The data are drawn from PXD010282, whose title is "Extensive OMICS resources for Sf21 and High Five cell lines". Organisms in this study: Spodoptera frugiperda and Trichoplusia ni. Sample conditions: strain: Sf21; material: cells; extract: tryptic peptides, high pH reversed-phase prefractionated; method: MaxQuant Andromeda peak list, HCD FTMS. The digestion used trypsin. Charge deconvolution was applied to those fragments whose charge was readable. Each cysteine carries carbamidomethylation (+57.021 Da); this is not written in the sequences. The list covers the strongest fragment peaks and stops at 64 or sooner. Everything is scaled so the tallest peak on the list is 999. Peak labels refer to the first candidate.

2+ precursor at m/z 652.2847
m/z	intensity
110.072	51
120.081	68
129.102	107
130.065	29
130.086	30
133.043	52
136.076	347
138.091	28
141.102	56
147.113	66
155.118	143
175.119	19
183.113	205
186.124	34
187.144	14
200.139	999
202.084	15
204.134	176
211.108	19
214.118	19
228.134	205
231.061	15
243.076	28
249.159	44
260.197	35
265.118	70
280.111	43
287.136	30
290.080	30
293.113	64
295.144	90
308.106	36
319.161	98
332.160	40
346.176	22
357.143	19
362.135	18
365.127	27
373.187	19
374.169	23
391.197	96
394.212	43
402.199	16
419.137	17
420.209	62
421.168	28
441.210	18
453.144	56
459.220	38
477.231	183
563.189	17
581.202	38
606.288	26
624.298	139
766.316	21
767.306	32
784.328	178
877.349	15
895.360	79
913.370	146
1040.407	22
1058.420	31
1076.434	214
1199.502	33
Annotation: 120.081 = immonium F, 129.102 = y1-H2O, 130.086 = y1-NH3, 133.043 = immonium C(cam), 136.076 = immonium Y, 147.113 = y1, 186.124 = y2-H2O, 200.139 = a2, 204.134 = y2, 211.108 = b2-NH3, 228.134 = b2, 265.118 = YE-CO internal, 280.111 = CF-CO internal, 290.080 = EC internal, 293.113 = YE internal, 308.106 = CF internal, 319.161 = y3, 365.127 = CFG internal, 373.187 = b3-H2O, 374.169 = b3-NH3, 391.197 = b3, 402.199 = y4-H2O, 420.209 = y4, 421.168 = FGTD internal, 453.144 = YEC internal, 459.220 = y5-H2O, 477.231 = y5, 606.288 = y6-H2O, 624.298 = y6, 766.316 = y7-H2O, 767.306 = y7-NH3, 784.328 = y7, 895.360 = y8-H2O, 913.370 = y8, 1058.420 = y9-H2O, 1076.434 = y9
Top hit: NLYECFGTDGK
Est. probability: 99%
Chemical formula: C56H82N14O20S
Calculated mass: 1302.5551 Da
Precursor mass error: -0.2 ppm
Intensity explained: 77%
Backbone bonds with an ion: 9 of 10
Order not fixed by the main ion series: N1-L2